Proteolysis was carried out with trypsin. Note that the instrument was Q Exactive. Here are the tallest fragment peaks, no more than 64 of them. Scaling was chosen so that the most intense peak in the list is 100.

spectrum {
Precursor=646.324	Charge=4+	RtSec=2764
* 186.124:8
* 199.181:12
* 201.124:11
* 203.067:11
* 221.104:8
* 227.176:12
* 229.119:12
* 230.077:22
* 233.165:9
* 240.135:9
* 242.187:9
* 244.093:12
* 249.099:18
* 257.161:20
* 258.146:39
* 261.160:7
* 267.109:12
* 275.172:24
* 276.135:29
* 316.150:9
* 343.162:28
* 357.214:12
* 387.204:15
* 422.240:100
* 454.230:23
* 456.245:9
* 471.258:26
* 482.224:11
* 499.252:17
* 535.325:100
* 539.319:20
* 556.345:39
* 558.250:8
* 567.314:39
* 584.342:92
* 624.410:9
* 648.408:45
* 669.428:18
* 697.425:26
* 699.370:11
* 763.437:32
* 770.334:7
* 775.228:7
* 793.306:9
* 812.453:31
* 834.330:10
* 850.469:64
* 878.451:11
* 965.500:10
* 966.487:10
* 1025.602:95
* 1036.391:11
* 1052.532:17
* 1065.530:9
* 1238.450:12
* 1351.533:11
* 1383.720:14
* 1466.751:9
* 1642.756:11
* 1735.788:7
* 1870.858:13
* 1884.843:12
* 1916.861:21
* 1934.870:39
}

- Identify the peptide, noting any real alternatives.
  LKDNLIDQGKEEM[Oxidation]SDSDIIFQK
Estimated confidence: very strong

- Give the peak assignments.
  int(GK) 186.124
int(LI-CO) 199.181
int(ID-CO) 201.124
int(SD) 203.067
int(LI) 227.176
int(ID) 229.119
int(DN) 230.077
int(IF-CO) 233.165
b2 242.187
int(DQ) 244.093
y2-H2O 257.161
y2-NH3 258.146
int(IF) 261.160
y2 275.172
int(FQ) 276.135
int(SDI) 316.150
int(DNL) 343.162
b3 357.214
y3 422.240
b4-NH3 454.230
int(DNLI) 456.245
b4 471.258
y4 535.325
a5 556.345
b5-NH3 567.314
b5 584.342
y5 648.408
a6 669.428
b6 697.425
y6 763.437
b7 812.453
y7 850.469
y8 965.500
y9 1052.532
b12 1383.720
b13-CH4SO 1466.751
y14 1642.756
b17-H2O 1916.861
b17 1934.870

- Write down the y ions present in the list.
  y2, y3, y4, y5, y6, y7, y8, y9 and y14.

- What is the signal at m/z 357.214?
  m/z 357.214 corresponds to b3, i.e. the first 3 residues (LKD), charge 1+.